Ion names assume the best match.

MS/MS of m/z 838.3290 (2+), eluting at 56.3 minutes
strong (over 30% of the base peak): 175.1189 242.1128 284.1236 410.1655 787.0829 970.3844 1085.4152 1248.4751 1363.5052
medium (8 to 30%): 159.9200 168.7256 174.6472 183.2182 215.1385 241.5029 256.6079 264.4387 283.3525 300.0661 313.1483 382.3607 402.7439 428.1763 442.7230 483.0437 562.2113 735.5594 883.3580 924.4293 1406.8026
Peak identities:
y(1): 175.1189
b(3): 242.1128
PAD internal: 284.1236
b(4): 313.1483
b(5)-H2O: 410.1655
b(5): 428.1763
PADYD internal: 562.2113
y(7): 883.3580
y(8): 970.3844
y(9): 1085.4152
y(10): 1248.4751
y(11): 1363.5052
Assignment: SGPADYDSC(cam)SGC(cam)MLR, 99%
Mods: carbamidomethylation on C9 and carbamidomethylation on C12; Mass error: -0.1 ppm; Intensity explained: 59%; Cleavages seen: 7 of 14; Species: Dicentrarchus labrax; Neutral mass: 1674.643 Da; Order not fixed by the main ion series: S1-P3, C9-L14

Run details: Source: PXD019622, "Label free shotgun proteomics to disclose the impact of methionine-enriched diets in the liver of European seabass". The sample material stems from Dicentrarchus labrax. Recorded for this sample: material: liver; time: 85 days of feeding. The protein sample was treated with trypsin for digestion. Analysis was carried out on Q Exactive.